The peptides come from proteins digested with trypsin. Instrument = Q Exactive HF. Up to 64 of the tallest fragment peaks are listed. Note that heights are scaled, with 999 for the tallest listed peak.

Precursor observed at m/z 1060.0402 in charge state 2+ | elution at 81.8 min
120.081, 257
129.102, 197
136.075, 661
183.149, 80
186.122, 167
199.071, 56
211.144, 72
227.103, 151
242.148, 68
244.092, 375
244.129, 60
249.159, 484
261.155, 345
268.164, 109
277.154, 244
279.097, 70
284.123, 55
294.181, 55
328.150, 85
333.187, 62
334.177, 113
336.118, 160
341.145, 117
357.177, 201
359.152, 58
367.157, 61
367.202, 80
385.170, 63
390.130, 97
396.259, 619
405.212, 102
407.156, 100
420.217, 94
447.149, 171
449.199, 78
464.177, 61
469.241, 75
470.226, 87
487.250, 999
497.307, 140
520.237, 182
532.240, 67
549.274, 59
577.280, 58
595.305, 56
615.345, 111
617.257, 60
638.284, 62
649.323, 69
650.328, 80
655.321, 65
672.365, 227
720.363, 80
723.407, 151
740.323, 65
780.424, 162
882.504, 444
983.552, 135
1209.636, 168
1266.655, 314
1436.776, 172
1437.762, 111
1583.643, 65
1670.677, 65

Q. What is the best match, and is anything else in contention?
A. YLQDYGLGPETPLGKPENK
Confidence: confident, 99%

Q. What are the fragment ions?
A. y_2 +NK = 261.155, y_4 +PE = 487.250, y_5 +K = 615.345, y_6 +G = 672.365, y_8 +PL = 882.504, y_9 +T = 983.552, y_11 +PE = 1209.636, y_12 +G = 1266.655, y_14 +GL = 1436.776, b_2 +YL = 277.154, b_3 +Q = 405.212, b_4 +D = 520.237, b_6 +YG = 740.323, y_1-H2O = 129.102, y_2-NH3 = 244.129, y_4-H2O = 469.241, y_4-NH3 = 470.226, a_2 = 249.159, internal PL-CO = 183.149, internal GK = 186.122, internal PL = 211.144, internal PE = 227.103, internal LQ = 242.148, internal QD = 244.092, internal LGP = 268.164, internal DY = 279.097, internal GPE = 284.123, internal PET = 328.150, internal YGL = 334.177, internal DYG = 336.118, internal PEN = 341.145, internal LQD = 357.177, internal GPET = 385.170, internal PLGK = 396.259, internal QDY = 407.156, internal DYGL = 449.199, internal QDYG = 464.177, internal PETPLG = 595.305, imm(Y) = 136.075

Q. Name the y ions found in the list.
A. y2, y4, y5, y6, y8, y9, y11, y12 and y14.

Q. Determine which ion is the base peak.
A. m/z 487.250 is labelled y_4, which refers to the last 4 residues (PENK), charge 1+.

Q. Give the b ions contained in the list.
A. b2, b3, b4 and b6.

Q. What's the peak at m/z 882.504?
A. The ion at m/z 882.504 is y_8, corresponding to the last 8 residues (PLGKPENK), charge 1+.